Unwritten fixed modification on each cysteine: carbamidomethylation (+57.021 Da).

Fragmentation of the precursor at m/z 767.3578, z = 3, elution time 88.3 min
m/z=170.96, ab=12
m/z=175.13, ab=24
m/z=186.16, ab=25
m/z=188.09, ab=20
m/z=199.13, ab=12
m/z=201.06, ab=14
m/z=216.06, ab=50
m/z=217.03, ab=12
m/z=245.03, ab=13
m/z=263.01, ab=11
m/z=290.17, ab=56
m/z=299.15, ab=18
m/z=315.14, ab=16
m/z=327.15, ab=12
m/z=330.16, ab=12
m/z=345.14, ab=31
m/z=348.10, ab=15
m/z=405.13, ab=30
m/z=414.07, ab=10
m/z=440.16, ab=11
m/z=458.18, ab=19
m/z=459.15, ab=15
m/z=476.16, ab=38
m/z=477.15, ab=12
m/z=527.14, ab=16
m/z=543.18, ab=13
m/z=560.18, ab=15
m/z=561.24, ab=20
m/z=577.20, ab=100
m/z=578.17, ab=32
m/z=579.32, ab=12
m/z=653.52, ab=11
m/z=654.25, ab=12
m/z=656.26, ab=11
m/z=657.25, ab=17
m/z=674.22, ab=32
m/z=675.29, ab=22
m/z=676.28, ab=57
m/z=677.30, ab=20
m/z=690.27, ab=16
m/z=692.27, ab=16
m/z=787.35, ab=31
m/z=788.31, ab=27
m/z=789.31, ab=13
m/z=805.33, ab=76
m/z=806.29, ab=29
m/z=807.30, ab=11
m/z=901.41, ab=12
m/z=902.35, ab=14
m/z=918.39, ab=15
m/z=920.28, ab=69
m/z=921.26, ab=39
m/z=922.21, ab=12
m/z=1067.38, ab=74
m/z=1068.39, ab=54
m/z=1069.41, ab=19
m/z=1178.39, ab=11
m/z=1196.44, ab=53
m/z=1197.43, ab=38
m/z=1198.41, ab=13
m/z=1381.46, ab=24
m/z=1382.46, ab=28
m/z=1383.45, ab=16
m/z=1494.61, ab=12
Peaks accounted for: y5+ (577.20), y7+ or b7+ (805.33), y9+ (1067.38), y8+ (920.28), y6+ (676.28), y2+ (290.17), y9+ isotope (1068.39), y10+ (1196.44), b2+ (216.06), y8+ isotope (921.26), y10+ isotope (1197.43), y4+ (476.16), y5+ isotope (578.17), b6-H2O+ (674.22), b7-H2O+ or y7-H2O+ (787.35), b3+ (345.14), y3+ (405.13), y12+ (1381.46), y1+ (175.13), a2+ (188.09), y6+ isotope (677.30), b4+ (458.18), b12++ (690.27), b5-H2O+ (527.14), b6+ (692.27), y5-NH3+ (560.18), b8+ (918.39), y8-H2O+ (902.35), y4+ isotope (477.15), b8-NH3+ (901.41), b3-H2O+ (327.15), y13+ or b13+ (1494.61), b4-H2O+ (440.16)
Peptide: NTEISFILGQEFDEVTADDR with an M+1 precursor, 50%; alternatively NTEISFILGQ(deam)EFDEVTADDR, 20%

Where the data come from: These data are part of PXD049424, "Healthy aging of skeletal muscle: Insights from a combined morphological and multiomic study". Material from Homo sapiens was analysed. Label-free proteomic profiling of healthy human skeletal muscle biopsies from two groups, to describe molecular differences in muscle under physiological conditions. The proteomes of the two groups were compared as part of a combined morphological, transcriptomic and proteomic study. Conditions of this sample: material: skeletal muscle biopsy; clinical group: healthy (no neuromuscular disorder); extract: whole tissue protein lysate, tryptic digest. Digested with trypsin. Measured on Orbitrap Fusion Lumos (HCD). Expect fragment mass errors of up to 0.5 m/z.